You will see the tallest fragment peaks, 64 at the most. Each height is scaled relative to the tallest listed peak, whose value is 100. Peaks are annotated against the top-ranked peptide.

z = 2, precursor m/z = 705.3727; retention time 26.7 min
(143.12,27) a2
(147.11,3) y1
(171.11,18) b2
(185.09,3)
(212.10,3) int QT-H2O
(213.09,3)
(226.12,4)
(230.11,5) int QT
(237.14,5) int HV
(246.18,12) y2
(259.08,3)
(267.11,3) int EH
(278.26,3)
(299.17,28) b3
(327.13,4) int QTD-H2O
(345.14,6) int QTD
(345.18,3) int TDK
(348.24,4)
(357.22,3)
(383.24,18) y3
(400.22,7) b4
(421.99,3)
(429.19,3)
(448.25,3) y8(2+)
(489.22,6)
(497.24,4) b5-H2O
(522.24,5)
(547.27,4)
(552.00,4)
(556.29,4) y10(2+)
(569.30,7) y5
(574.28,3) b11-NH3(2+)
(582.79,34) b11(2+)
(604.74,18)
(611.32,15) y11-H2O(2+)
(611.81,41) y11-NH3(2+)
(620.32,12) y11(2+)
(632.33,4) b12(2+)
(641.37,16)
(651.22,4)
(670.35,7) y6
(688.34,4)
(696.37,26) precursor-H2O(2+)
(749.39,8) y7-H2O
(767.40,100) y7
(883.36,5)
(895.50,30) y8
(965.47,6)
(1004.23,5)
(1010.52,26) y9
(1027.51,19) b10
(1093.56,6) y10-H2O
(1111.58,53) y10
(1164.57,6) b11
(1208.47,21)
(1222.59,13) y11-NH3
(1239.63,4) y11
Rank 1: AVQTDKPTGEHVK
Chance of being right: 99%
Other possibilities: none found
PTMs: none
Molecular formula: C60H100N18O21
Mass error: -0.1 ppm
Bonds covered: 10 of 12
Order not fixed by the main ion series: A1-V2, G9-E10

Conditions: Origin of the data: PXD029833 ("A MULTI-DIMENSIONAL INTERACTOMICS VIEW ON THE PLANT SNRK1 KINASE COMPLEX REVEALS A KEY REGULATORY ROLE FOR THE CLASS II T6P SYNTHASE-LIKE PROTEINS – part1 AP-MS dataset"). This sample is of Arabidopsis thaliana origin. Proteins were proteolysed with trypsin.